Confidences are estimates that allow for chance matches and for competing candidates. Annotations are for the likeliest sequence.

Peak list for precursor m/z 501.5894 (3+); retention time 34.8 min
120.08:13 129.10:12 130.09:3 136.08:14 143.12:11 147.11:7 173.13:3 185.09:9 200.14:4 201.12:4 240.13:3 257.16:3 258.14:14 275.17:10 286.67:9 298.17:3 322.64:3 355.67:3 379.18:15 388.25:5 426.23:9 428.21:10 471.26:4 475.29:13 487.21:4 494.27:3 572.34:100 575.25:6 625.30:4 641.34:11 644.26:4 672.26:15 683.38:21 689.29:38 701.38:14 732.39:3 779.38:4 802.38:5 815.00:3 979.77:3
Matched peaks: 147.11 is y1 +K, 275.17 is y2 +Q, 388.25 is y3 +I, 475.29 is y4 +S, 572.34 is y5 +P, 286.67 is y5(2+), 701.38 is y6 +E, 428.21 is b4, 575.25 is b5 +M(+15.99), 689.29 is b6 +N, 802.38 is b7 +I, 129.10 is y1-18, 130.09 is y1-17, 257.16 is y2-18, 258.14 is y2-17, 683.38 is y6-18, 672.26 is b6-17, 143.12 is a2, 173.13 is int SI-28, 185.09 is int PS, 201.12 is int SI, 298.17 is int PSI, 426.23 is int PSIQ
Possible identities:
- IGEQM(+15.99)NIEPSIQK, 99%
Modified residues: oxidation on M5
Formula: C63H107N17O23S
Calculated monoisotopic mass: 1501.7446 Da
Precursor mass error: +1.1 ppm
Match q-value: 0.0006
Species: Paramecium tetraurelia
Observed mass: 1501.746 Da
Stretches of unproven order: I1-Q4

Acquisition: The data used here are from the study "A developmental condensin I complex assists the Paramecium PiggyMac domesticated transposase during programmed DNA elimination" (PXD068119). Sample from Paramecium tetraurelia. Peptides were produced with trypsin as the protease. The peptides were measured on timsTOF Pro 2.